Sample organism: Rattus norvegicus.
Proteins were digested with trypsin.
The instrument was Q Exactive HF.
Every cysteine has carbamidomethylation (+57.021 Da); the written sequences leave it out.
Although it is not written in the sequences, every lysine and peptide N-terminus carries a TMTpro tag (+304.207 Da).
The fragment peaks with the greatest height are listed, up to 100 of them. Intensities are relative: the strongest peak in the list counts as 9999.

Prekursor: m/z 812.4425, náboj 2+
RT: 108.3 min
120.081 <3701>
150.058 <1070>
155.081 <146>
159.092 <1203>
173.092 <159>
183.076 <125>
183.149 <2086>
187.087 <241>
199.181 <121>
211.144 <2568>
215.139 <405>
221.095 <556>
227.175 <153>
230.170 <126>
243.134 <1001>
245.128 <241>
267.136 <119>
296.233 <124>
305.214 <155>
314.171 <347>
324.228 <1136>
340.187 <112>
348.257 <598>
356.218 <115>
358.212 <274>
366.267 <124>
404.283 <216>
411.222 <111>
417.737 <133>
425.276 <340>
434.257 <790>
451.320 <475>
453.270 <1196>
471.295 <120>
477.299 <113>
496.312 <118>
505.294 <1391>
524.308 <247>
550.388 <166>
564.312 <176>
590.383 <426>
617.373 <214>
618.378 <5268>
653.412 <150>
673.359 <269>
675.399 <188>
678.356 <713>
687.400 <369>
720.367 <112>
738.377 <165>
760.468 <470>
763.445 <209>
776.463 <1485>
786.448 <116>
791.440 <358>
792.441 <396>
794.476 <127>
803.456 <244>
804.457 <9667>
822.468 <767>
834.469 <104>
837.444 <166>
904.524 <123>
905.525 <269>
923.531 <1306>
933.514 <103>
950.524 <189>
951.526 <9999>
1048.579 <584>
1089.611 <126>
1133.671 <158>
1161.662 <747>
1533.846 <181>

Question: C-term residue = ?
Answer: Methionine, symbol M.

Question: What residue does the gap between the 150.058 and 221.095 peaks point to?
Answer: The observed gap, 71.037, agrees with the residue mass of alanine (A), 71.037.

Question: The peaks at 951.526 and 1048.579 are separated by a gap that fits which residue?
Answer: A difference of 97.053 is observed; it matches proline (P), residue mass 97.053.

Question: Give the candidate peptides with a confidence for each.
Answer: EALWFPLLEAM, probability 0.99

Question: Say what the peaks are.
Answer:
120.081 imm(F)
150.058 y1
159.092 imm(W)
183.149 internal-PL-CO
199.181 internal-LL-CO
211.144 internal-PL
215.139 internal-LE-CO
221.095 y2
227.175 internal-LL
243.134 internal-LE
245.128 internal-FP
305.214 intact tag
314.171 internal-LEA
324.228 internal-PLL
356.218 internal-LLE
358.212 internal-FPL
434.257 b1
453.270 internal-PLLE
471.295 internal-FPLL
477.299 a2
505.294 b2
524.308 internal-PLLEA
590.383 a3
618.378 b3
673.359 y6
776.463 a4
786.448 b4-H2O
804.457 b4
923.531 a5
933.514 b5-H2O
951.526 b5
1048.579 b6
1133.671 a7
1161.662 b7

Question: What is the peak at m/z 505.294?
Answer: m/z 505.294 represents b2, namely the first 2 residues (EA), charge 1+.

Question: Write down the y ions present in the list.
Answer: y1, y2 and y6.

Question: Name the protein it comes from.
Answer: VPS8 subunit of CORVET complex (Vps8, A0A8I5XWN5), residues 1138 to 1148 (not unique: other genes encoding it, 1).